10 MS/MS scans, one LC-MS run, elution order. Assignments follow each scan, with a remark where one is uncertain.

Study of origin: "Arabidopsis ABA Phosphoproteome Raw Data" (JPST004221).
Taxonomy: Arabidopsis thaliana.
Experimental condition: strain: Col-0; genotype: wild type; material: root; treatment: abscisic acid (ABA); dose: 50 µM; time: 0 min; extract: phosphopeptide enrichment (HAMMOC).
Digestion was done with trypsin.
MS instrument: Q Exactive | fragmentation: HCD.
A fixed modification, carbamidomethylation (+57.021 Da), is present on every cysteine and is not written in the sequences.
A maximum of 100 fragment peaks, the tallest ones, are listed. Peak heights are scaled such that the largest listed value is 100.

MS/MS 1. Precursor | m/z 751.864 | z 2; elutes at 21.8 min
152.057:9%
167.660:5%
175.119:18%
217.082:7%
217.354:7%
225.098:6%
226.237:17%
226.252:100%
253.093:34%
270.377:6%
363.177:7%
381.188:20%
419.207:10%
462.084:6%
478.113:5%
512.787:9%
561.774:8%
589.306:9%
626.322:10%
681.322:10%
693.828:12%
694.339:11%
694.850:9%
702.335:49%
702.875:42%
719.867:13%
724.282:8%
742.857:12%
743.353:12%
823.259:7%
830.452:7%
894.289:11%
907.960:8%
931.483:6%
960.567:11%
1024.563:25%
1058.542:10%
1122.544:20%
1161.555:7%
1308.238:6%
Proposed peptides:
1. DHKPPTLKS[Phospho]PM[Oxidation]R (prob. 85%)
2. DHKPPT[Phospho]LKSPM[Oxidation]R (prob. 10%)
Same sequence; the site is what is uncertain.
Fragment assignments (best match): 175.119 y1, 225.098 a2, 253.093 b2, 363.177 b3-H2O, 381.188 b3, 419.207 y3, 512.787 y9-H3PO4²⁺, 561.774 y9²⁺, 702.875 p-H3PO4²⁺, 719.867 p-CH4SO²⁺, 742.857 p-H2O²⁺, 743.353 p-NH3²⁺, 830.452 y7-H3PO4, 1024.563 y9-H3PO4, 1058.542 y9-CH4SO, 1122.544 y9

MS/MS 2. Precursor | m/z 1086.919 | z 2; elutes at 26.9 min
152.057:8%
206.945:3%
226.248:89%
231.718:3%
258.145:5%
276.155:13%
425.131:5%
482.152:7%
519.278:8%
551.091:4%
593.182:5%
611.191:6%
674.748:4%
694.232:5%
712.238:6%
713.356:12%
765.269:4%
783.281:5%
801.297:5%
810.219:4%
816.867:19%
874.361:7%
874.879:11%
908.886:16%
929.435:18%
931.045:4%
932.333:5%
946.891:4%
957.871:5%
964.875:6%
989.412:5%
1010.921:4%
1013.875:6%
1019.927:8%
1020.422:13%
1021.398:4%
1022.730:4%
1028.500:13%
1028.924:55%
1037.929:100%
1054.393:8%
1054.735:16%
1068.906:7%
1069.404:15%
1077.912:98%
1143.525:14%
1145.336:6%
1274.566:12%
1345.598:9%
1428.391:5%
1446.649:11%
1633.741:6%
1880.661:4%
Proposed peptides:
1. EES[Phospho]DGETAMDVSEGHKDEK (prob. 99%)
Fragment assignments: 258.145 y2-H2O, 276.155 y2, 519.278 y4, 713.356 y6, 801.297 b8-H3PO4, 810.219 b7-H2O, 816.867 y15²⁺, 874.361 y16²⁺, 908.886 y17-H3PO4²⁺, 929.435 y8, 932.333 b9-H3PO4, 957.871 y17²⁺, 964.875 b18-H3PO4²⁺, 1013.875 b18²⁺, 1028.500 y9, 1037.929 p-H3PO4²⁺, 1077.912 p-H2O²⁺, 1143.525 y10, 1145.336 b10, 1274.566 y11, 1345.598 y12, 1446.649 y13, 1880.661 b17-NH3

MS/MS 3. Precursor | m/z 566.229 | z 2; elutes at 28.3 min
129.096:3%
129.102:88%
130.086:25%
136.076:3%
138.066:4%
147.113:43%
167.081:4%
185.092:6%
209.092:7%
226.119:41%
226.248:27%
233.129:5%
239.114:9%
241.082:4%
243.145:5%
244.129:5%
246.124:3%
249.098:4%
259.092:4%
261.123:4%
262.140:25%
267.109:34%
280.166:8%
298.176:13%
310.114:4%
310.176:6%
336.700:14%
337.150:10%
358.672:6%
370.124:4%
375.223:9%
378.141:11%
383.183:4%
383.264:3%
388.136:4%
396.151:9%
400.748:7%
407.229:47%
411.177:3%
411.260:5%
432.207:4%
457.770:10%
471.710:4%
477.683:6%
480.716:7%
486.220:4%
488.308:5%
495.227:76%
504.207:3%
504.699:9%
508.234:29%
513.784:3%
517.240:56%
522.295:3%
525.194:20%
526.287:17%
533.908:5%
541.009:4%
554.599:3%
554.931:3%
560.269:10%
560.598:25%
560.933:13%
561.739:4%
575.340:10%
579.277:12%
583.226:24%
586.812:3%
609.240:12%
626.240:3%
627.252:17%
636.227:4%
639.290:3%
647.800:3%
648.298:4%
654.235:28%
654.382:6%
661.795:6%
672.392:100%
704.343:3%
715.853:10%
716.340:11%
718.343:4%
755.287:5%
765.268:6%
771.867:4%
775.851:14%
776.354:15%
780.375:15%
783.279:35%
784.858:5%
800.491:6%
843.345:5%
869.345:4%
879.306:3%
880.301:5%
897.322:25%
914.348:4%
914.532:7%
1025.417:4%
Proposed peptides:
1. T[Phospho]SFHGDPYK (prob. 65%)
2. TS[Phospho]FHGDPYK (prob. 35%)
Same sequence; the site is what is uncertain.
Fragment assignments (best match): 129.102 y1-H2O, 130.086 y1-NH3, 136.076 Y immonium, 147.113 y1, 310.176 y2, 358.672 y6²⁺, 407.229 y3, 432.207 y7²⁺, 517.240 p-H3PO4²⁺, 579.277 y5, 627.252 b6-H3PO4, 716.340 y6
Likely interfering peptide: HEEEEENKPSLLDK, 3+, precursor 566.27. Ions: 262.140 y2, 267.109 b2, 375.223 y3, 396.151 b3, 488.308 y4, 525.194 b4, 575.340 y5, 654.235 b5, 672.392 y6, 783.279 b6, 800.491 y7, 897.322 b7, 914.532 y8, 1025.417 b8

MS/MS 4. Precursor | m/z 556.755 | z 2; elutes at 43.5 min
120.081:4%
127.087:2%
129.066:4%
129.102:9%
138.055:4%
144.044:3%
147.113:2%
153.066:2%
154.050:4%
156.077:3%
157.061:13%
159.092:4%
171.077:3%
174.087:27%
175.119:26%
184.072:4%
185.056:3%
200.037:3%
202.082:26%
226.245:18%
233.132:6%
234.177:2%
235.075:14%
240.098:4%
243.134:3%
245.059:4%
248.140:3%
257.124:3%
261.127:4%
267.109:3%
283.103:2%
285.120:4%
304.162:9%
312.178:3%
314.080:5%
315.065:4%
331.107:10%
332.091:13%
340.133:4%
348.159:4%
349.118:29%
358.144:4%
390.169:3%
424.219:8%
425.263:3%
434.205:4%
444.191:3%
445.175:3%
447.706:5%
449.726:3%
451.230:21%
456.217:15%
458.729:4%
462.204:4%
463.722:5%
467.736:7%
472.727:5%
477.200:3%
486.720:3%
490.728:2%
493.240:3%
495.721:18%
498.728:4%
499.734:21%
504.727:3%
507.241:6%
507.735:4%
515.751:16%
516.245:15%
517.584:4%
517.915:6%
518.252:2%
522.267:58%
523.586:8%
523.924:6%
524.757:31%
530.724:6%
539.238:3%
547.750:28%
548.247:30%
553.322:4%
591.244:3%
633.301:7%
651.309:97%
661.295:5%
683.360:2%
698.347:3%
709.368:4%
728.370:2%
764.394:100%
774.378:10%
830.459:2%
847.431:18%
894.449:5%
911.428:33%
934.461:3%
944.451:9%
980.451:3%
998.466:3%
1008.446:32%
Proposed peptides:
1. NSM[Oxidation]LEAFER (prob. 99%)
Fragment assignments: 120.081 F immonium, 174.087 a2, 175.119 y1, 184.072 b2-H2O, 185.056 b2-NH3, 202.082 b2, 233.132 int(M[Oxidation]L-CO), 235.075 int(SM[Oxidation]), 243.134 int(LE), 261.127 int(M[Oxidation]L), 285.120 b3-CH4SO, 304.162 y2, 331.107 b3-H2O, 332.091 b3-NH3, 348.159 int(SM[Oxidation]L), 349.118 b3, 390.169 int(M[Oxidation]LE), 424.219 y7-CH4SO²⁺, 434.205 y3-NH3, 444.191 b4-H2O, 445.175 b4-NH3, 447.706 y7-NH3²⁺, 451.230 y3, 456.217 y7²⁺, 462.204 b4, 467.736 y8-CH4SO²⁺, 477.200 int(SM[Oxidation]LE), 490.728 y8-H2O²⁺, 499.734 y8²⁺, 522.267 y4, 524.757 p-CH4SO²⁺, 547.750 p-H2O²⁺, 548.247 p-NH3²⁺, 591.244 b5, 633.301 y5-H2O, 651.309 y5, 764.394 y6, 847.431 y7-CH4SO, 911.428 y7, 934.461 y8-CH4SO, 980.451 y8-H2O, 998.466 y8

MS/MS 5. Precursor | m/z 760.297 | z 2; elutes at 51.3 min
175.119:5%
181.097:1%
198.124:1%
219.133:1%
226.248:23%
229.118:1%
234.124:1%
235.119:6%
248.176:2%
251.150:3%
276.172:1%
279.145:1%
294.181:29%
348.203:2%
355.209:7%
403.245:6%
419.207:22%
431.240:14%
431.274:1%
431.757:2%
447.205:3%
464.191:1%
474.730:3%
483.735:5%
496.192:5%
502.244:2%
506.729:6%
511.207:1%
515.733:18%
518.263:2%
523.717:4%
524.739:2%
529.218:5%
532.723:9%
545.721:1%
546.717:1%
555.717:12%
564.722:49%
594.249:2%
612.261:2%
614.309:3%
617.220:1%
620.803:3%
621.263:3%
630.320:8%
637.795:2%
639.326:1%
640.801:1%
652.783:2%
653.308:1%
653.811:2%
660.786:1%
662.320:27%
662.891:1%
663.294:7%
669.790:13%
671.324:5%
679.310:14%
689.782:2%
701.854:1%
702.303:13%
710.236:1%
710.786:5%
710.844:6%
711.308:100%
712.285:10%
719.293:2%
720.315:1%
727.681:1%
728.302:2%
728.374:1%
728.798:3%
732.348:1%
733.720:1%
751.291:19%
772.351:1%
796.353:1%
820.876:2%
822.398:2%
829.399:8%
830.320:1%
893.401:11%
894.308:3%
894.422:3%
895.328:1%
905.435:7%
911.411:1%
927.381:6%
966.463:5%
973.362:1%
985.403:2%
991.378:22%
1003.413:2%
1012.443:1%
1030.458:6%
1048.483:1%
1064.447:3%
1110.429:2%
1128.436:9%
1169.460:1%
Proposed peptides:
1. T[Phospho]PLHPYMT[Phospho]PM[Oxidation]R (prob. 99%)
Fragment assignments: 175.119 y1, 181.097 b2-H3PO4, 235.119 int(HP), 251.150 int(LH), 294.181 b3-H3PO4, 348.203 int(PLH), 355.209 y3-CH4SO, 419.207 y3, 431.240 b4-H3PO4, 447.205 y7-H3PO4²⁺, 464.191 y7-CH4SO²⁺, 496.192 y7²⁺, 502.244 y4-H3PO4, 511.207 b4-H2O, 515.733 y8-H3PO4²⁺, 529.218 b4, 532.723 y8-CH4SO²⁺, 555.717 y8-H2O²⁺, 564.722 y8²⁺, 612.261 y9-H2O²⁺, 620.803 y10-H3PO4²⁺, 621.263 y9²⁺, 637.795 y10-CH4SO²⁺, 660.786 y10-H2O²⁺, 669.790 y10²⁺, 711.308 p-H3PO4²⁺, 728.302 p-CH4SO²⁺, 728.798 p-CH4SO²⁺ isotope, 751.291 p-H2O²⁺, 796.353 y6-H3PO4, 822.398 b7-H3PO4, 830.320 y6-CH4SO, 893.401 y7-H3PO4, 927.381 y7-CH4SO, 973.362 y7-H2O, 991.378 y7, 1003.413 b8-H3PO4, 1030.458 y8-H3PO4, 1110.429 y8-H2O, 1128.436 y8

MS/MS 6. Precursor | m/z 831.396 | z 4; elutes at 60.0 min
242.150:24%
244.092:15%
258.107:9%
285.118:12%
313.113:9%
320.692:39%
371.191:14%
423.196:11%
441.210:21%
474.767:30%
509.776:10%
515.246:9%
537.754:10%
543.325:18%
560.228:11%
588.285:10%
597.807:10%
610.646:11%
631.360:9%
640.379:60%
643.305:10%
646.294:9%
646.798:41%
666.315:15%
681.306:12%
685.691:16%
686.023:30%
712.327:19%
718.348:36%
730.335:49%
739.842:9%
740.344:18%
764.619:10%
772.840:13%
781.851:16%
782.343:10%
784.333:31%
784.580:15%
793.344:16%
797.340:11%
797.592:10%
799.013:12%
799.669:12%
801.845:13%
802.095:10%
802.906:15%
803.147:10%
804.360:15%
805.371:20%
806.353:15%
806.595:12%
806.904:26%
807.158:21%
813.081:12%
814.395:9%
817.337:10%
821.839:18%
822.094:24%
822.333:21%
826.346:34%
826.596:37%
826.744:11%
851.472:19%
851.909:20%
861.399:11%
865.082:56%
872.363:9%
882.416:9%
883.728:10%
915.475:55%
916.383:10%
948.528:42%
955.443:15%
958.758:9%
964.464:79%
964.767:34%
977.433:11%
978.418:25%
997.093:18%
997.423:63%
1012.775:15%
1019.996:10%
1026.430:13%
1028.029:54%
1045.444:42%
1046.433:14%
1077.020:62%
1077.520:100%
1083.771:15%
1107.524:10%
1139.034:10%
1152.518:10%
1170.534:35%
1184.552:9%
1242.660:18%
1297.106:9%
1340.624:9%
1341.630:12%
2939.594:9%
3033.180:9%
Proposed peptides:
1. GIAEGSSQPQSQPQPQPHQPQS[Phospho]PPNPPALSR (prob. 90%)
Fragment assignments: 242.150 b3, 258.107 int(AEG), 320.692 y6²⁺, 371.191 b4, 441.210 int(SQPQ), 474.767 y9²⁺, 515.246 b6, 543.325 y5, 588.285 int(PQPHQ), 640.379 y6, 643.305 y17³⁺, 712.327 b8-H2O, 718.348 y19³⁺, 730.335 b8, 806.904 p-H3PO4⁴⁺, 807.158 p-H3PO4⁴⁺ isotope, 851.472 y8, 851.909 y15²⁺, 865.082 y23³⁺, 915.475 y17-H3PO4²⁺, 948.528 y9, 955.443 b10, 964.464 y17²⁺, 1028.029 y19-H3PO4²⁺, 1077.020 y19²⁺, 1077.520 y19²⁺ isotope, 1139.034 b22-H3PO4²⁺, 1152.518 b12-H2O, 1170.534 b12, 1184.552 y21²⁺, 1242.660 y12-H3PO4, 1297.106 y23²⁺, 1340.624 y12, 1341.630 b26-H3PO4²⁺

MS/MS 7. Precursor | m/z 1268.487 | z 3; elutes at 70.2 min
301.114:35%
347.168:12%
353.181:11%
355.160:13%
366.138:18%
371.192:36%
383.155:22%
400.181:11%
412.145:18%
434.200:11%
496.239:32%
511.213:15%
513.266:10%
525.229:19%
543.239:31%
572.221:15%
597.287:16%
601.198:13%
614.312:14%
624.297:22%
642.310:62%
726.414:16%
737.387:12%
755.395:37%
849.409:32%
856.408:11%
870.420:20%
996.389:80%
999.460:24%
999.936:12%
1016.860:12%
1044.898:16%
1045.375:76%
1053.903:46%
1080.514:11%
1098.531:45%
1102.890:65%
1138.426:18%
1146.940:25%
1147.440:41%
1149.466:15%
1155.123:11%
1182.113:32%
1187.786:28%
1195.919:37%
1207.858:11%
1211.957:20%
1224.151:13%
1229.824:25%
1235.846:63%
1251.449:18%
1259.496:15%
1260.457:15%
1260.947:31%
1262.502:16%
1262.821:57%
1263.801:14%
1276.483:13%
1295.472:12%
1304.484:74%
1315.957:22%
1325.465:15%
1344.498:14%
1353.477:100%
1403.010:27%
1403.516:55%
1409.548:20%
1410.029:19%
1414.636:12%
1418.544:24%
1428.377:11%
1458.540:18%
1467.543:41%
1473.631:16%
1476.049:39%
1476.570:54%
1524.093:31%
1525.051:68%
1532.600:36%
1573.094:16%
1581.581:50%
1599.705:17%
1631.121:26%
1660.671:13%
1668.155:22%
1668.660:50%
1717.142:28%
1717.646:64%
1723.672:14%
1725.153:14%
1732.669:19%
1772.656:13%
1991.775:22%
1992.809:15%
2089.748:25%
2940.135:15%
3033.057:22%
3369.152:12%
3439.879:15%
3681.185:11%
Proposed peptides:
1. LEQGDVLDEVGEEGEDGEEEEEEDRQEES[Phospho]SDGR (prob. 85%)
2. something else (prob. 15%)
Fragment assignments: 301.114 int(QGD), 347.168 y3, 353.181 b3-H2O, 371.192 b3, 400.181 int(QGDV), 434.200 y4, 525.229 b5-H2O, 543.239 b5, 572.221 y9²⁺, 601.198 y5, 614.312 a6, 624.297 b6-H2O, 642.310 b6, 737.387 b7-H2O, 755.395 b7, 870.420 b8, 996.389 y17-H3PO4²⁺, 999.460 b9, 1016.860 y16²⁺, 1045.375 y17²⁺, 1053.903 y18-H3PO4²⁺, 1080.514 b10-H2O, 1098.531 b10, 1102.890 y18²⁺, 1146.940 y20-H3PO4²⁺, 1147.440 y20-H3PO4²⁺ isotope, 1187.786 y31³⁺, 1195.919 y20²⁺, 1235.846 p-H3PO4³⁺, 1251.449 y21-H2O²⁺, 1260.457 y21²⁺, 1262.502 p-H2O³⁺, 1262.821 p-NH3³⁺, 1304.484 y23-H3PO4²⁺, 1315.957 y22-H2O²⁺, 1353.477 y23²⁺, 1403.010 y24²⁺, 1403.516 y24²⁺ isotope, 1418.544 y25-H3PO4²⁺, 1458.540 y25-H2O²⁺, 1467.543 y25²⁺, 1476.049 y26-H3PO4²⁺, 1525.051 y26²⁺, 1532.600 y27-H3PO4²⁺, 1581.581 y27²⁺, 1599.705 b15, 1631.121 y28²⁺, 1668.155 y30-H3PO4²⁺, 1668.660 y30-H3PO4²⁺ isotope, 1717.142 y30²⁺, 1717.646 y30²⁺ isotope, 1772.656 y31-NH3²⁺, 1991.775 y17-H3PO4, 2089.748 y17

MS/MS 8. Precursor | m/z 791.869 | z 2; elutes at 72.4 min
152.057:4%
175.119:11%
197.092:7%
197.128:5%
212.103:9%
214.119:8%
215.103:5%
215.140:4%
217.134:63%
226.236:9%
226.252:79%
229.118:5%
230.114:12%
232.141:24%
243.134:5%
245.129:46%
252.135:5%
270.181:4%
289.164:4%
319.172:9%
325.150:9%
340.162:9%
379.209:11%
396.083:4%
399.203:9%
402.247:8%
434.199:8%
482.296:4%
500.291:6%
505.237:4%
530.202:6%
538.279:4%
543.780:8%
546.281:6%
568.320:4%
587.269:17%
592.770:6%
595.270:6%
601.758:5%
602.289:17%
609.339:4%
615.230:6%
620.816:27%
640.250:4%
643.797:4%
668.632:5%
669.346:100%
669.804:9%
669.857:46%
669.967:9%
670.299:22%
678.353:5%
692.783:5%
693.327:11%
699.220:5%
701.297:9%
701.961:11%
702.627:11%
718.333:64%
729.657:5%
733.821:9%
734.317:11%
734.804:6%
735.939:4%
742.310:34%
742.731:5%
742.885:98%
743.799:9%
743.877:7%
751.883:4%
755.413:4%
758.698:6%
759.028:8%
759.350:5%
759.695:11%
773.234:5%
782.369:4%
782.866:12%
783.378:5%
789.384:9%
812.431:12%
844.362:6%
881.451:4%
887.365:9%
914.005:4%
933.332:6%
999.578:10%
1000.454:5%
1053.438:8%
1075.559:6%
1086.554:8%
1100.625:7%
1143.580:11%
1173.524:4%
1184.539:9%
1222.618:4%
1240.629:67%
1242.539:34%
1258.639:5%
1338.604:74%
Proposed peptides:
1. FPPGPSLS[Phospho]SSGSLNR (prob. 60%)
2. FPPGPSLSS[Phospho]SGSLNR (prob. 25%)
3. FPPGPSLSSS[Phospho]GSLNR (prob. 10%)
4. FPPGPSLSSSGS[Phospho]LNR (prob. 5%)
Same sequence; the site is what is uncertain.
Fragment assignments (best match): 175.119 y1, 217.134 a2, 245.129 b2, 252.135 int(PPG), 289.164 y2, 399.203 b4, 402.247 y3, 543.780 y11-H3PO4²⁺, 592.770 y11²⁺, 620.816 y13-H3PO4²⁺, 669.346 y14-H3PO4²⁺, 669.804 y13²⁺, 718.333 y14²⁺, 742.885 p-H3PO4²⁺, 782.866 p-H2O²⁺, 789.384 y8-H3PO4, 887.365 y8, 1000.454 y9, 1086.554 y11-H3PO4, 1143.580 y12-H3PO4, 1184.539 y11, 1240.629 y13-H3PO4, 1338.604 y13

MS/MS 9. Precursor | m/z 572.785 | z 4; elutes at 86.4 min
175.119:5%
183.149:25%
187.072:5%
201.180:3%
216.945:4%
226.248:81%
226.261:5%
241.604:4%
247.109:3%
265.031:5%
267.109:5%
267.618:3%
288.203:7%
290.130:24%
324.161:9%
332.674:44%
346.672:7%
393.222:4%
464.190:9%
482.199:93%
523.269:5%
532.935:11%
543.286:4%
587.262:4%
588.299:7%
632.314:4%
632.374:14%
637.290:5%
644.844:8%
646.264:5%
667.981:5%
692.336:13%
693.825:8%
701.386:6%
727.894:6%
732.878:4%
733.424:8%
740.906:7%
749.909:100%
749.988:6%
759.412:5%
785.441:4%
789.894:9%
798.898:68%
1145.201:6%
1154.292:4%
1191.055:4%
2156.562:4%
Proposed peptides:
1. HESQPIPLLTHGHTVS[Phospho]GEIR (prob. 85%)
2. HESQPIPLLTHGHT[Phospho]VSGEIR (prob. 5%)
Same sequence; the site is what is uncertain.
Fragment assignments (best match): 175.119 y1, 187.072 int(GE), 241.604 b4²⁺, 267.109 b2, 288.203 y2, 290.130 b5²⁺, 346.672 b6²⁺, 464.190 b4-H2O, 482.199 b4, 532.935 y14³⁺, 543.286 y5-H3PO4, 588.299 y11-H3PO4²⁺, 637.290 y11²⁺, 644.844 y12-H3PO4²⁺, 692.336 b6, 693.825 y12²⁺, 701.386 y13-H3PO4²⁺, 749.909 y14-H3PO4²⁺, 789.894 y14-H2O²⁺, 798.898 y14²⁺

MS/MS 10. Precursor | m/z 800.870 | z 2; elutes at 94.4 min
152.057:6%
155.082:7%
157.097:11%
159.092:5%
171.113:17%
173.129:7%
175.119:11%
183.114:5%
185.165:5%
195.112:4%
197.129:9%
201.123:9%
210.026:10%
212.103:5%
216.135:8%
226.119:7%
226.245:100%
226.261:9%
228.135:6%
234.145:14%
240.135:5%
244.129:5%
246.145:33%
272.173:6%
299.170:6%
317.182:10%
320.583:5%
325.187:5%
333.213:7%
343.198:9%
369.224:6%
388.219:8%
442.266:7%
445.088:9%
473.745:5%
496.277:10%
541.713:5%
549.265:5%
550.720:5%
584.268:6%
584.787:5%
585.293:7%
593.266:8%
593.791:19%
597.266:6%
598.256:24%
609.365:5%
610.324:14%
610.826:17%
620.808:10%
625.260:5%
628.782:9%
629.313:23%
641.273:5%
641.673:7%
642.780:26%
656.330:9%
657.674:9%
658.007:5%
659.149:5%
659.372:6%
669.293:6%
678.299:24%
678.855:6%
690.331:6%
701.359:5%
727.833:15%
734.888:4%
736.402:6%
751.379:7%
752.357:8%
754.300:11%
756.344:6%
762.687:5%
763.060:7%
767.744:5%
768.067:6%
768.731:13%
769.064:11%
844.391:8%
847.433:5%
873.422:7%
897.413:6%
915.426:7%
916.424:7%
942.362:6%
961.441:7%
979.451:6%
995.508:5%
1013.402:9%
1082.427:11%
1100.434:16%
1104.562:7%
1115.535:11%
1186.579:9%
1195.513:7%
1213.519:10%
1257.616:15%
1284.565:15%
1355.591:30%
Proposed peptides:
1. SKS[Phospho]ELEGMASIAAVGA (prob. 95%)
Fragment assignments: 157.097 int(VG), 171.113 int(AV), 173.129 int(SI-CO), 183.114 int(SI-H2O), 201.123 int(SI), 216.135 b2, 228.135 y3-H2O, 246.145 y3, 299.170 y4-H2O, 317.182 y4, 343.198 int(ASIA), 388.219 y5, 541.713 b10-H2O²⁺, 550.720 b10²⁺, 593.791 b12-H3PO4²⁺, 597.266 a5, 598.256 b11-H2O²⁺, 625.260 b5, 629.313 b13-H3PO4²⁺, 642.780 b12²⁺, 656.330 b6-H3PO4, 659.372 y8, 669.293 b13-H2O²⁺, 678.299 b13²⁺, 727.833 b14²⁺, 754.300 b6, 756.344 b15²⁺, 844.391 b8-H3PO4, 847.433 y10, 915.426 b9-H3PO4, 916.424 b9-H3PO4 isotope, 942.362 b8, 1013.402 b9, 1082.427 b10-H2O, 1100.434 b10, 1115.535 b11-H3PO4, 1186.579 b12-H3PO4, 1195.513 b11-H2O, 1213.519 b11, 1257.616 b13-H3PO4, 1284.565 b12, 1355.591 b13